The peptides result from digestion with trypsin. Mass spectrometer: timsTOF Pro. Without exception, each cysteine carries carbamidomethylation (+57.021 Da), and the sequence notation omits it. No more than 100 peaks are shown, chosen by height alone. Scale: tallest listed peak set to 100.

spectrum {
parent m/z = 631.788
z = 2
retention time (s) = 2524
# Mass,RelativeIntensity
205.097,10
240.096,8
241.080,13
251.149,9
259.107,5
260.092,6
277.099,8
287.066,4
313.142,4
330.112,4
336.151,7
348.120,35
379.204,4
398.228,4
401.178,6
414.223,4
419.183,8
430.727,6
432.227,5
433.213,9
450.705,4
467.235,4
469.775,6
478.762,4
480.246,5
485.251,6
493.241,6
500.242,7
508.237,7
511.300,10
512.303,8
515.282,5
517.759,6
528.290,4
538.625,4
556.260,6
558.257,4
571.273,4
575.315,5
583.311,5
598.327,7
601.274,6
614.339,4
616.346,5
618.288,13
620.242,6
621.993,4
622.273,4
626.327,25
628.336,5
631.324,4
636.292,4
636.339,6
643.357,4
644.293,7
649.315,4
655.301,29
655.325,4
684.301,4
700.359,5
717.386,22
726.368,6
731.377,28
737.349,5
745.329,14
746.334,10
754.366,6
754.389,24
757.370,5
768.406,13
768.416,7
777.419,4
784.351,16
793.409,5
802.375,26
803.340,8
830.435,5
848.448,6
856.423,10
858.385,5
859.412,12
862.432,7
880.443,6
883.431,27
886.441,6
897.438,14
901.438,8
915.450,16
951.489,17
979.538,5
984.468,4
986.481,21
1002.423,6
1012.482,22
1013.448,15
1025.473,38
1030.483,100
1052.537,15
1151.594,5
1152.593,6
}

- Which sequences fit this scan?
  {"TMDLFHIQEE": "firm"}

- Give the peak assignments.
  a2+ at 205.10, y2+ at 277.10, b3-H2O+ at 330.11, b3+ at 348.12, int(HIQ) at 379.20, y4-H2O+ at 500.24, int(LFHI) at 511.30, b9++ at 558.26, y5+ at 655.30, b6+ at 745.33, b6+ M+1 at 746.33, y6-H2O+ at 784.35, y6+ at 802.38, y7-H2O+ at 897.44, y7+ at 915.45, b8+ at 986.48, y8-H2O+ at 1012.48, y8-NH3+ at 1013.45, y8+ at 1030.48